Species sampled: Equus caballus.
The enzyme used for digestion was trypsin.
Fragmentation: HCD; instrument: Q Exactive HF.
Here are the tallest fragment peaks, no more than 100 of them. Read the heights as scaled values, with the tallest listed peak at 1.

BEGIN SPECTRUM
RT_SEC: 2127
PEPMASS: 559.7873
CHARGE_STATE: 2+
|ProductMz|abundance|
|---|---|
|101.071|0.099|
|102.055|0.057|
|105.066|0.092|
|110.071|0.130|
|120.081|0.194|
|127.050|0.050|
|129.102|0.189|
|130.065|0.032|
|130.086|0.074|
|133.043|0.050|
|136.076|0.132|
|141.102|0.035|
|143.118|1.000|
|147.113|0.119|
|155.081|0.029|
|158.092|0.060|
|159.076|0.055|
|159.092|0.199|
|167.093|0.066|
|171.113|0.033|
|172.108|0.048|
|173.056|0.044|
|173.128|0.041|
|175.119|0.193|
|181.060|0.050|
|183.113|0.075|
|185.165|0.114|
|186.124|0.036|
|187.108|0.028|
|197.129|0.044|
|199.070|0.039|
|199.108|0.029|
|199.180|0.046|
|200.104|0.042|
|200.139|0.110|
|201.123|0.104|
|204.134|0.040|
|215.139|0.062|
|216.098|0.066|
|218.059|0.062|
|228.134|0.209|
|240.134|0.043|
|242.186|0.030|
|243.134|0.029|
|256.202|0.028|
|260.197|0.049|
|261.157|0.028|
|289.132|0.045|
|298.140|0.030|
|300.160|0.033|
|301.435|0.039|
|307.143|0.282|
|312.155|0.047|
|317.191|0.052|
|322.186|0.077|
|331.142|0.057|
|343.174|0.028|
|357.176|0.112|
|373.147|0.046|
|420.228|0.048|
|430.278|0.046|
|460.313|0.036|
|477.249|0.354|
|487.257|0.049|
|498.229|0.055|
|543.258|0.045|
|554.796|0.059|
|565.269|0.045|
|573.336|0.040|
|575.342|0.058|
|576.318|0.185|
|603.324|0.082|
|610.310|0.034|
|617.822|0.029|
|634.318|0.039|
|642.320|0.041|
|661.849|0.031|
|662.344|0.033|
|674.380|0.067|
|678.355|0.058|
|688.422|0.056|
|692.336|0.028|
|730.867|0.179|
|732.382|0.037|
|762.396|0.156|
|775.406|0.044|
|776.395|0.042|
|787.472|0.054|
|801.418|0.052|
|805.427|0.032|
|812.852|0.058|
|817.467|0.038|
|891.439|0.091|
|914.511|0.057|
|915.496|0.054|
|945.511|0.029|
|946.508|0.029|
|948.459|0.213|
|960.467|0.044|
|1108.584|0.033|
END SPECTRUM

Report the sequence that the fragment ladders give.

Since the precursor at m/z 559.7873 has charge 2+, its neutral mass is 1117.560 Da.

y ions, from the C-terminus, starting at water plus a proton (19.018):
y1 147.113: +128.095 = K
y2 307.143: +160.030 = C(+57.02)
y3 420.228: +113.085 = L/I
y4 477.249: +57.021 = G
y5 576.318: +99.069 = V
y6 762.396: +186.078 = W
y7 891.439: +129.043 = E
y8 948.459: +57.020 = G
Remainder from the last y ion to MH+: 170.11 = L/I with the terminal +57.02

The b series is read from the N-terminus and starts from a proton (1.007):
b1 171.113: +170.106 = L/I with the terminal +57.02
b2 228.134: +57.021 = G
b3 357.176: +129.042 = E
b4 543.258: +186.082 = W
b5 642.320: +99.062 = V

The matching peptide is [+57.0215]-LGEWVGLC[+57.0215]K; 1117.559 Da is its calculated mass. Telling L from I takes more than these masses.

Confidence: 90%
Annotation: 143.118 [a1] | 477.249 [y4] | 307.143 [y2] | 948.459 [y8] | 228.134 [b2] | 159.092 [Imm-W] | 129.102 [y1-H2O] | 576.318 [y5] | 762.396 [y6] | 147.113 [y1] | 357.176 [b3] | 200.139 [a2] | 891.439 [y7] | 130.086 [y1-NH3] | 102.055 [Imm-E] | 331.142 [int GLC[+57.0215]] | 133.043 [Imm-C(cam)] | 420.228 [y3] | 289.132 [y2-H2O] | 543.258 [b4] | 642.320 [b5] | 171.113 [b1] | 343.174 [int WVG]